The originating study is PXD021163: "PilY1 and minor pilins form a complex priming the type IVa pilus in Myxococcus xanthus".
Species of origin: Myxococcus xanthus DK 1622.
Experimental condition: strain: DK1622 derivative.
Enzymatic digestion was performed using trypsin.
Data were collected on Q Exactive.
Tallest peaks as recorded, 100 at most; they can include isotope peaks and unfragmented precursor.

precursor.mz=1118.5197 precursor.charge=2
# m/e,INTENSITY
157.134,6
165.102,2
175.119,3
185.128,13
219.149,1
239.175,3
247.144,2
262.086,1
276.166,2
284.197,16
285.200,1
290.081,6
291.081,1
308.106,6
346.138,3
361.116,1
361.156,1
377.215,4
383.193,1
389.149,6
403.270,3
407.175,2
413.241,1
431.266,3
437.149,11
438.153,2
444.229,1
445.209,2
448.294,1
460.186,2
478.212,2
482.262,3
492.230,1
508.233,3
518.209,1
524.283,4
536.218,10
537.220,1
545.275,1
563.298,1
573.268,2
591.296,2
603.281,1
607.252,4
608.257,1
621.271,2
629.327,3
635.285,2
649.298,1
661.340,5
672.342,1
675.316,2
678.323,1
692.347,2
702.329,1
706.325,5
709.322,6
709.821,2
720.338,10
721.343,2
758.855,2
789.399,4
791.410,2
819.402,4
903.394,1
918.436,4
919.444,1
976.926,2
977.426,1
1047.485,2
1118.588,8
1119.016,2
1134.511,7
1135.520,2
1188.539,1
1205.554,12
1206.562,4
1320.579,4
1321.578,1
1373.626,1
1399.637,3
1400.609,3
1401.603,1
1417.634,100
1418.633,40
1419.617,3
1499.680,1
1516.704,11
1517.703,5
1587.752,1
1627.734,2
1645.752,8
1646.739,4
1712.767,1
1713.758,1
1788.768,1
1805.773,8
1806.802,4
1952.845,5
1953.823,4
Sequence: AIVFC[Carbamidomethyl]EVPDASEEQHFTTR
How sure: firm
Also possible: n/a
Molecular formula: C97H146N26O33S; Precursor mass error: -0.8 ppm; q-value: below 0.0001; From protein: Iron-chelator utilization protein (MXAN_3639, Q1D697); Location: 171-189; Taxon: Myxococcus xanthus; Precursor neutral mass: 2235.025 Da; Order not shown by the fragments: A1-I2
Fragment annotation:
175.119: y1 +R
276.166: y2 +T
377.215: y3 +T
524.283: y4 +F
661.340: y5 +H
789.399: y6 +Q
918.436: y7 +E
1047.485: y8 +E
1134.511: y9 +S
1205.554: y10 +A
603.281: y10++
1320.579: y11 +D
1417.634: y12 +P
709.322: y12++
1516.704: y13 +V
758.855: y13++
1645.752: y14 +E
1805.773: y15 +C[Carbamidomethyl]
903.394: y15++
1952.845: y16 +F
976.926: y16++
185.128: b2 +AI
284.197: b3 +V
431.266: b4 +F
591.296: b5 +C[Carbamidomethyl]
720.338: b6 +E
819.402: b7 +V
1712.767: b15
1400.609: y12-NH3
1499.680: y13-NH3
1627.734: y14-H2O
702.329: b6-H2O
157.134: a2
403.270: a4
563.298: a5
692.347: a6
791.410: a7
219.149: internal VF-CO
247.144: internal VF
262.086: internal C[Carbamidomethyl]E-CO
290.081: internal C[Carbamidomethyl]E
308.106: internal FC[Carbamidomethyl]
383.193: internal VPDA
389.149: internal C[Carbamidomethyl]EV
407.175: internal VFC[Carbamidomethyl]
437.149: internal FC[Carbamidomethyl]E
536.218: internal VFC[Carbamidomethyl]E
285.200: b3 13C
291.081: internal C[Carbamidomethyl]E 13C
438.153: internal FC[Carbamidomethyl]E 13C
537.220: internal VFC[Carbamidomethyl]E 13C
709.821: y12++ 13C
721.343: b6 13C
919.444: y7 13C
977.426: y16++ 13C
1135.520: y9 13C
1206.562: y10 13C
1321.578: y11 13C
1401.603: y12-NH3 13C
1418.633: y12 13C
1517.703: y13 13C
1713.758: b15 13C